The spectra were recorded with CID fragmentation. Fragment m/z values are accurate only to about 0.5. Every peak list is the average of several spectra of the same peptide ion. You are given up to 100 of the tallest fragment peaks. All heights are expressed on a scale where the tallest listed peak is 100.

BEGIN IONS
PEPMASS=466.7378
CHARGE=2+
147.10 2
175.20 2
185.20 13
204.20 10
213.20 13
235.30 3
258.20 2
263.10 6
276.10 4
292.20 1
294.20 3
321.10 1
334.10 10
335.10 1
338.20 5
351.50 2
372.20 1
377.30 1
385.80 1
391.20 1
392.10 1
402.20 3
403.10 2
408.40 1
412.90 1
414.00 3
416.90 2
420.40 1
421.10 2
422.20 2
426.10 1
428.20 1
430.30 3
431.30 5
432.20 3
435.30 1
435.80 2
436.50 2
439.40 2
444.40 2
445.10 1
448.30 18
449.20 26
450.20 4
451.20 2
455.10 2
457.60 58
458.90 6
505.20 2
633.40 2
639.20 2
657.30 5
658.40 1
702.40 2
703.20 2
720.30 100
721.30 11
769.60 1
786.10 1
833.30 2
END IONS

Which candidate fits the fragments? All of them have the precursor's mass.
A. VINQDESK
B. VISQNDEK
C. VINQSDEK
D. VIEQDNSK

Option: B; peptide: VISQNDEK. Matched ions (b and y): 7 for A, 12 for B, 10 for C and 6 for D.

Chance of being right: 0.99
Ions assigned: y(6) (720.30), parent-H2O^2 (457.60), a(2) (185.20), b(2) (213.20), y(6) 13C (721.30), b(6) (657.30), y(2) (276.10), y(5) (633.40), y(4) (505.20), b(6) 13C (658.40)